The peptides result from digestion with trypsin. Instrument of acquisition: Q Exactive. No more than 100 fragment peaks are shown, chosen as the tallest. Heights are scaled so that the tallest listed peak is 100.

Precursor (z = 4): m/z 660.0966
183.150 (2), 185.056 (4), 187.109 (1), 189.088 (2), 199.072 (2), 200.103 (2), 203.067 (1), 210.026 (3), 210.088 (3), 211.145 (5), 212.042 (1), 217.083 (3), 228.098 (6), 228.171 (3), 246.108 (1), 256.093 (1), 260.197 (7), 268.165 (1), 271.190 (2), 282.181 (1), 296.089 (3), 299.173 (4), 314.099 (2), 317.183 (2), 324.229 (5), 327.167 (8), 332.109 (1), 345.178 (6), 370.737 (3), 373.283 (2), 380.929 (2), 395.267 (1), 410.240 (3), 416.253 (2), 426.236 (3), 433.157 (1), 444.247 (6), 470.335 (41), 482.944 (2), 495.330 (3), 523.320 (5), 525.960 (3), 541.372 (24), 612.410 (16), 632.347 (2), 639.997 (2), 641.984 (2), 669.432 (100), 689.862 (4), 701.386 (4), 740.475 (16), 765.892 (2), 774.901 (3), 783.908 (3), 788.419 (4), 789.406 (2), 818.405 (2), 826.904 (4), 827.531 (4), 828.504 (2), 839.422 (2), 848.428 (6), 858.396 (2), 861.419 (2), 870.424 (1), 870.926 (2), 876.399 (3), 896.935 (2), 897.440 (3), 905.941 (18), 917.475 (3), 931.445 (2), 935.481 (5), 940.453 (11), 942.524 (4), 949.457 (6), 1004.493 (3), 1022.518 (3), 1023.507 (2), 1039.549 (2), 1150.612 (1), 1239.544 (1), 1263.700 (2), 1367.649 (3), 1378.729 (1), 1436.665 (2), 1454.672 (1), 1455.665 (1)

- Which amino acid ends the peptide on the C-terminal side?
  Lysine, i.e. K.

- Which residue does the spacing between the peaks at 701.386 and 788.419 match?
  The spacing comes out at 87.033. That corresponds to serine (S), residue mass 87.032.

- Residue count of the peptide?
  Its length is 26 residues.

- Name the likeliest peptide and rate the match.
  ASSVVKESFSKLDTSEDSAGAAPLLK
Estimated confidence: very high, 99%
Other contenders: n/a

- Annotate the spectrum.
  int. PL-CO 183.150; int. DS-H2O 185.056; int. SV 187.109; int. TS 189.088; int. ES-H2O 199.072; int. AGA 200.103; int. DS 203.067; int. PL 211.145; int. ES 217.083; b3-H2O 228.098; int. VK 228.171; b3 246.108; y2 260.197; y5++ 271.190; int. APL 282.181; int. SED-H2O 314.099; a4 317.183; int. PLL 324.229; b4-H2O 327.167; int. SED 332.109; b4 345.178; y8++ 370.737; y3 373.283; int. APLL 395.267; a5 416.253; b5-H2O 426.236; int. DTSE 433.157; b5 444.247; y4 470.335; y5 541.372; y6 612.410; b12++ 632.347; y7 669.432; b13++ 689.862; b7 701.386; y8 740.475; b15-H2O++ 774.901; b15++ 783.908; b8 788.419; b16-H2O++ 839.422; b16++ 848.428; b17-H2O++ 896.935; b17-H2O++ isotope 897.440; b17++ 905.941; b9-H2O 917.475; b9 935.481; b18-H2O++ 940.453; y10 942.524; b18++ 949.457; b10 1022.518; b11 1150.612; b12 1263.700; b13 1378.729

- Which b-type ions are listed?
  b3, b4, b5, b7, b8, b9, b10, b11, b12, b13, b15, b16, b17 and b18.

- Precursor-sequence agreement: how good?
  The expected m/z is 660.0959, making the error +1.1 ppm.